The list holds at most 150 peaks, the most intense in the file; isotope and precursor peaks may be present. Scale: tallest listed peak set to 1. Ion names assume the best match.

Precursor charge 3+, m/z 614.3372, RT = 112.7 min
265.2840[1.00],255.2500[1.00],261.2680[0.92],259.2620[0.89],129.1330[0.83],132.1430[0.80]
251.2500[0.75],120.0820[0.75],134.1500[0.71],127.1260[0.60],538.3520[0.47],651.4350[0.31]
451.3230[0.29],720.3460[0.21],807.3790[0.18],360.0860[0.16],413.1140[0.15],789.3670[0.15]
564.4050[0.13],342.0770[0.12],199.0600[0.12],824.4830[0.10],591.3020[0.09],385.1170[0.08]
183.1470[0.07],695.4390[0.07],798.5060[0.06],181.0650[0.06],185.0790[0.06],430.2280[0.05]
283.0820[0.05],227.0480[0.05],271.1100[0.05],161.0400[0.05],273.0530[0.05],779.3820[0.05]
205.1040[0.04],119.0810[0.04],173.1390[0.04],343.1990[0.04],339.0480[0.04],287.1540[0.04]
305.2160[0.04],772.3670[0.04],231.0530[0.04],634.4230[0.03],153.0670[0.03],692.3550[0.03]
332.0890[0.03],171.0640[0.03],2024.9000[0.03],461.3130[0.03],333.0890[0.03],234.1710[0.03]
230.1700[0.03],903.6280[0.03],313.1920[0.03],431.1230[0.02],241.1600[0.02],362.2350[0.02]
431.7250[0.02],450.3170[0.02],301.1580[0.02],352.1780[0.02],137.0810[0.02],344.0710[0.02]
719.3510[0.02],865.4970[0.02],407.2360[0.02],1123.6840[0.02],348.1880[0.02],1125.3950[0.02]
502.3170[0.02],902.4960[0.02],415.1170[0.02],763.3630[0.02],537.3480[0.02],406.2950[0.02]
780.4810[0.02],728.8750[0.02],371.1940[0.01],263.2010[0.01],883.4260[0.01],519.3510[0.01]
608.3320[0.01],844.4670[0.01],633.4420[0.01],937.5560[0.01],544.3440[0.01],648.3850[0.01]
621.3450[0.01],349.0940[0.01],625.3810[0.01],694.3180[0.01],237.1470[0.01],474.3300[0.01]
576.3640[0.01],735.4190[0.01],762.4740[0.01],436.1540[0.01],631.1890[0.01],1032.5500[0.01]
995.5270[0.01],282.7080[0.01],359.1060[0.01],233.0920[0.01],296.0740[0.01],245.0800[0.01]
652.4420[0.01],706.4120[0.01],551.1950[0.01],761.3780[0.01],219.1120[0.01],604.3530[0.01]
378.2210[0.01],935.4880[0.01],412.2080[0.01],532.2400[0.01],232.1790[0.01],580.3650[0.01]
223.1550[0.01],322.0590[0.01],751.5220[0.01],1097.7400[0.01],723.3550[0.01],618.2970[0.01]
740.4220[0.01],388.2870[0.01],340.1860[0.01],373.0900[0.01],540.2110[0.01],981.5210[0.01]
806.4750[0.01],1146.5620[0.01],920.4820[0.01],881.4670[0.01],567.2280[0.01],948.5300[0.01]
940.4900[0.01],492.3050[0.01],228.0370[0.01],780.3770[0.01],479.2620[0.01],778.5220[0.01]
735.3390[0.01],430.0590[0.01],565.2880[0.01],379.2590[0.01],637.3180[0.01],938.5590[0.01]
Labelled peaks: 451.32: y1 +K[+304.2071], 564.41: y2 +I, 282.71: y2²⁺, 695.44: y3 +M, 824.48: y4 +E, 937.56: y5 +I, 362.24: b1 +[+304.2071]-G, 591.30: b3 +ND, 720.35: b4 +E, 807.38: b5 +S, 1146.56: b8 +PIE, 806.48: y4-H2O, 789.37: b5-H2O, 692.36: a4, 779.38: a5, 608.33: precursor-H2O³⁺, 305.22: tag ion, 127.13: reporter ion, 129.13: reporter ion, 132.14: reporter ion, 134.15: reporter ion, 938.56: y5 iso1
Candidate peptides: {"[+304.2071]-GNDESPIEMIK[+304.2071]": "high, 90%"}
PTMs: a TMTpro tag on the N-terminus and a TMTpro tag on K11; Molecular formula: C67[13C]14H135N15[15N]4O26S; Calculated mass: 1839.9897 Da; Precursor mass error: +0.0 ppm; Explained intensity: 33%; Cleavages seen: 9 of 10; Order not fixed by the main ion series: N2-D3

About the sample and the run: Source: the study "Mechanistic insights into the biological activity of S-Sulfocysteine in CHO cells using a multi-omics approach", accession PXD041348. Species: Cricetulus griseus. The sample: run type: fraction series; strain: CHO-K1 GS; material: cells; extract: tryptic peptides, high pH reversed-phase fraction; fraction: fraction 2. Digest: trypsin. Instrument = timsTOF Pro.